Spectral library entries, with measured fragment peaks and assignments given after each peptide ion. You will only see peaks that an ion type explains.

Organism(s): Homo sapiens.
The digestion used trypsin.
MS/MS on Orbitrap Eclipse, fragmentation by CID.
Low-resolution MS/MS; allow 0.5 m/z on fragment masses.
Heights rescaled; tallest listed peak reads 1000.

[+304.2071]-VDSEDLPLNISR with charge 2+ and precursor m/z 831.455
BEGIN PEAKS
peak 376.41 / 44 "a1"
peak 404.35 / 93 "b1"
peak 489.34 / 22 "y4"
peak 519.43 / 311 "b2"
peak 606.41 / 37 "b3"
peak 682.50 / 33 "y6-NH3"
peak 699.54 / 225 "y6"
peak 700.60 / 24 "y6+i"
peak 735.53 / 91 "b4"
peak 794.66 / 44 "y7-H2O"
peak 812.68 / 1000 "y7"
peak 813.58 / 155 "y7+i"
peak 850.59 / 580 "b5"
peak 851.45 / 30 "b5+i"
peak 927.70 / 89 "y8"
peak 935.64 / 27 "a6"
peak 963.71 / 322 "b6"
peak 1056.77 / 44 "y9"
peak 1143.84 / 534 "y10"
peak 1144.74 / 29 "y10+i"
peak 1173.80 / 48 "b8"
peak 1258.86 / 247 "y11"
peak 1287.89 / 33 "b9"
peak 1488.07 / 61 "b11"
peak 1489.03 / 20 "b11+i"
END PEAKS
How sure: 85%
Lower-ranked matches: [+304.2071]-VDSEDIPLNLSR - 15%